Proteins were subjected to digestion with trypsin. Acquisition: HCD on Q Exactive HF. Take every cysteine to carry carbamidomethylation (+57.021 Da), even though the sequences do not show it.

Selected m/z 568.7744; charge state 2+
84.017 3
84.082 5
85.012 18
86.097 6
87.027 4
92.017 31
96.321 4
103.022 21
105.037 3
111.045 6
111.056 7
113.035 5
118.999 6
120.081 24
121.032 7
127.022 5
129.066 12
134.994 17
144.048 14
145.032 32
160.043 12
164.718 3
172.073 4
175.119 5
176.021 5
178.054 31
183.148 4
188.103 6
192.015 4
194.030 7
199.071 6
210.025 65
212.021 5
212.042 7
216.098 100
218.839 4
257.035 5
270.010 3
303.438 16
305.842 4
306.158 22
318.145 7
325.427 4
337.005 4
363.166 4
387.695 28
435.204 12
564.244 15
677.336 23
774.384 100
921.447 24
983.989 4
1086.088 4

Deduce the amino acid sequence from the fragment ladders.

The precursor at m/z 568.7744, charge 2+, has a neutral mass of 1135.534 Da.

Here is the y series, read from the C-terminus and starting from water plus a proton (19.018):
y1 175.119: +156.101 = R
y2 306.158: +131.039 = M
y3 435.204: +129.046 = E
y4 564.244: +129.040 = E
y5 677.336: +113.092 = L/I
y6 774.384: +97.048 = P
y7 921.447: +147.063 = F
Step from the final y ion to the whole peptide (MH+): 215.09 = maybe N + T, or Q + S; order not shown

b series from the N-terminal end, starting value H+ (1.007):
b2 216.098: +215.091 = maybe N + T, or Q + S; order not shown
b3 363.166: +147.068 = F

That gives [gap 215.091]FPLEEMR; these steps do not settle the rest. I and L are not distinguished.

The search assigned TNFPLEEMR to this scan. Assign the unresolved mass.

215.091: TN, 215.091 by calculation
Whole peptide: calculated 1135.533 Da, measured 1135.534.

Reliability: high
Peak labels: y1 at 175.12, y2 at 306.16, y3 at 435.20, y4 at 564.24, y5 at 677.34, y6 at 774.38, y6²⁺ at 387.70, y7 at 921.45, b2 at 216.10, b3 at 363.17, b2-NH3 at 199.07, a2 at 188.10, imm. L/I at 86.10, imm. F at 120.08